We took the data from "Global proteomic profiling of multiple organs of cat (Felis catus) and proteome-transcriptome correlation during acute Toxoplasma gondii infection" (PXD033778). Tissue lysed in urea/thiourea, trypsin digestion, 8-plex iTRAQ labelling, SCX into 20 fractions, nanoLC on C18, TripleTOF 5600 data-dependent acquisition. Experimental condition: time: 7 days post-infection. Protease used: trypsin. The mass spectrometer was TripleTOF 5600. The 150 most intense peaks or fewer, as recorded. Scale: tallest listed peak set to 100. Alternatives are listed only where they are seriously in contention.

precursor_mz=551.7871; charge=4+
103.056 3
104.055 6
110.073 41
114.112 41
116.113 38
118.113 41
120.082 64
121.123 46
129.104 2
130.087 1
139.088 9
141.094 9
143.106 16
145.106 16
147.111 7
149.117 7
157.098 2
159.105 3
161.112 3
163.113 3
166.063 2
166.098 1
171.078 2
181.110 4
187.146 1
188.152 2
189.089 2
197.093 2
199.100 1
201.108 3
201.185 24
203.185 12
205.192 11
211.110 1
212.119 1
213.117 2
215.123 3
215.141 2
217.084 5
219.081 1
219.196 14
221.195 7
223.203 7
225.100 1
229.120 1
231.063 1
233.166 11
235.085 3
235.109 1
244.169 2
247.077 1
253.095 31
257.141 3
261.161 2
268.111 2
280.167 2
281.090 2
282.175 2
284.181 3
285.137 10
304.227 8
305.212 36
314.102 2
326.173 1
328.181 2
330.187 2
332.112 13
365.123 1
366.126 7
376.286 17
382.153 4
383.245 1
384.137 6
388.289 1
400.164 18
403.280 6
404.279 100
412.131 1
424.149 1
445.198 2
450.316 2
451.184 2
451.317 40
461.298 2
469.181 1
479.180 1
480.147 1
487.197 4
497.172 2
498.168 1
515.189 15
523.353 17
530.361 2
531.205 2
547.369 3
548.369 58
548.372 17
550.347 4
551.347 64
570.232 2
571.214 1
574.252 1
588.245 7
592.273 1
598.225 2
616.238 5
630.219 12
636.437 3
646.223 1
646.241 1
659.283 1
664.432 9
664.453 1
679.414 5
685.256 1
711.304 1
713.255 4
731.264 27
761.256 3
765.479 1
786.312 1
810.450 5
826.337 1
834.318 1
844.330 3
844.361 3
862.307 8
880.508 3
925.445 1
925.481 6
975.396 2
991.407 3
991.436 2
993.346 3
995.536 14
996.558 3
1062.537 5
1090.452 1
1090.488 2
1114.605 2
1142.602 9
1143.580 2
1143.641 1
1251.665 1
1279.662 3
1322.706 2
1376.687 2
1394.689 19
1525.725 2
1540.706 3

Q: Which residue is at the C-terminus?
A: K, lysine.

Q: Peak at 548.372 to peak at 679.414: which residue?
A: Observed 131.042, residue mass 131.040, matched to methionine (M).

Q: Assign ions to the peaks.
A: 104.06 [imm. M] | 110.07 [imm. H] | 114.11 [tag reporter] | 116.11 [tag reporter] | 118.11 [tag reporter] | 121.12 [tag reporter] | 305.21 [tag ion] | 376.29 [a(1)] | 384.14 [internal HDM] | 400.16 [internal DFH] | 404.28 [b(1)] | 451.32 [y(1)] | 479.18 [internal TDDF] | 515.19 [internal DDFH] | 523.35 [a(2)] | 530.36 [y(2)-H2O] | 531.21 [internal FHDM] | 548.37 [y(2)] | 636.44 [a(3)] | 664.43 [b(3)] | 679.41 [y(3)] | 765.48 [b(4)] | 810.45 [y(4)] | 880.51 [b(5)] | 925.48 [y(5)] | 995.54 [b(6)] | 1062.54 [y(6)] | 1114.61 [a(7)] | 1142.60 [b(7)] | 1251.67 [a(8)] | 1279.66 [b(8)] | 1376.69 [b(9)-H2O] | 1394.69 [b(9)] | 1525.73 [b(10)] | 1540.71 [y(10)]

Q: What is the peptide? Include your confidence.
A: [iTRAQ8plex]-VFITDDFHDMMPK[iTRAQ8plex] - firm

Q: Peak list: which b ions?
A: b1, b3, b4, b5, b6, b7, b8, b9 and b10.

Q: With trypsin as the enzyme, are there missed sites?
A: It has none.